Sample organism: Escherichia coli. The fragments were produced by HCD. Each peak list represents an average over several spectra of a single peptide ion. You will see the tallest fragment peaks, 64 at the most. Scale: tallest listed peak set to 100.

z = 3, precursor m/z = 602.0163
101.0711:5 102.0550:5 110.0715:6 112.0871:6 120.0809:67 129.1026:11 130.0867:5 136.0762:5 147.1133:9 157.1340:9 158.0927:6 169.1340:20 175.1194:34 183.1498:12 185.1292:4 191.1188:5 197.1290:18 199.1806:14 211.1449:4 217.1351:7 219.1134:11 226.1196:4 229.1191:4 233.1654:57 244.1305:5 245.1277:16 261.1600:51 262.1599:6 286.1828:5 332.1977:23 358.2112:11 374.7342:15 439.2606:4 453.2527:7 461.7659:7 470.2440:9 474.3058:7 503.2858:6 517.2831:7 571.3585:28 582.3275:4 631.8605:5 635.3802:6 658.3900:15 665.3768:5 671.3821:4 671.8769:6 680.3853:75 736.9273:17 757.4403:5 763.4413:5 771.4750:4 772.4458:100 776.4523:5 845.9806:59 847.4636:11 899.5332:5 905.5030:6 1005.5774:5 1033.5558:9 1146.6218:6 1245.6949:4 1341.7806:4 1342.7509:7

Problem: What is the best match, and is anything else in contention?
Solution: IFALPVIEQISPVLSR + a sodium ion in place of a proton (+21.982 Da) (site open) (99%)

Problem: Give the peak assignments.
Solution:
  772.4458 y14^2+
  680.3853 y12^2+
  120.0809 imm(F)
  845.9806 y15^2+
  233.1654 a2
  261.1600 b2
  175.1194 y1
  571.3585 y5
  332.1977 b3
  169.1340 internal-PV-CO
  197.1290 internal-PV
  736.9273 y13^2+
  245.1277 y2-NH3
  658.3900 y6
  183.1498 internal-LP-CO
  219.1134 internal-FA
  358.2112 y3-NH3
  157.1340 internal-AL-CO
  474.3058 y4
  671.8769 y12-NH3^2+
  112.0871 imm(R-NH3)
  158.0927 y1-NH3
  262.1599 b2 isotope
  101.0711 imm(Q)
  763.4413 y14-H2O^2+
  191.1188 internal-FA-CO
  899.5332 y8
  631.8605 y11^2+
  286.1828 y5^2+
  211.1449 internal-LP
  771.4750 y7
  671.3821 y12-H2O^2+
  582.3275 y10^2+
  1245.6949 y11-NH3
  185.1292 internal-AL

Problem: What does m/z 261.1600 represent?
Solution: The annotation at m/z 261.1600 is b2, which stands for the first 2 residues (IF), charge 1+.

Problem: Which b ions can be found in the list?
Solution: b2 and b3.